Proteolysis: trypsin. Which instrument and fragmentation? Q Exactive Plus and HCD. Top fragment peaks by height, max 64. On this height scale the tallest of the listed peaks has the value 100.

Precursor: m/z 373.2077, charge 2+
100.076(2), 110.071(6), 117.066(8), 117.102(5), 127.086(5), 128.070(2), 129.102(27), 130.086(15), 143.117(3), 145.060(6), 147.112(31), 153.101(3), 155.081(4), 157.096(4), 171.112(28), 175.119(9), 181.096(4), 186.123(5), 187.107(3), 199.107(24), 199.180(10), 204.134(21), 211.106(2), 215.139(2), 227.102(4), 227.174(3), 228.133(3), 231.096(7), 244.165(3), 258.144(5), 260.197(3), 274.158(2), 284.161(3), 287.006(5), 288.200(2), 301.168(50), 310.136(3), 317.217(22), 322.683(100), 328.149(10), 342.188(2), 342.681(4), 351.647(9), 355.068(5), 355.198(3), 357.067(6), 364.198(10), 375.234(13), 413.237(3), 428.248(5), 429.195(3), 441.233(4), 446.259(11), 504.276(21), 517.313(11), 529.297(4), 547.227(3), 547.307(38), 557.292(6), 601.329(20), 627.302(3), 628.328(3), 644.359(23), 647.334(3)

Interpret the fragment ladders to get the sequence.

Precursor neutral mass is 744.401 Da (m/z 373.2077, charge state 2+).

Reading the y ions from the C-terminus, with water plus a proton (19.018) as the start:
y1 147.112: +128.094 = K
y2 204.134: +57.022 = G
y3 317.217: +113.083 = L/I
y4 446.259: +129.042 = E
y5 547.307: +101.048 = T
y6 644.359: +97.052 = P
Last y ion to whole peptide (MH+): 101.05 = T

b series read N-terminus first; origin at a proton (1.007):
b2 199.107: +198.100 = a gap that could be P + T
b4 429.195: +230.088 = a gap that could be E + T
From: last b ion; to: whole peptide (MH+ - H2O); difference: 298.20 = a stretch that the mass alone does not identify

The peptide comes out as TPTEIGK, calculated mass 744.402 Da. The mass differences alone cannot distinguish L from I.

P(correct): 99%
Peak identities: 129.10 (y1-H2O), 130.09 (y1-NH3), 147.11 (y1), 171.11 (a2), 181.10 (b2-H2O), 186.12 (y2-H2O), 187.11 (y2-NH3), 199.11 (b2), 204.13 (y2), 231.10 (int TE), 274.16 (y5^2), 310.14 (int PTE-H2O), 317.22 (y3), 322.68 (y6^2), 328.15 (int PTE), 364.20 (precursor-H2O^2), 428.25 (y4-H2O), 429.20 (b4), 441.23 (int PTEI), 446.26 (y4), 529.30 (y5-H2O), 547.31 (y5), 644.36 (y6)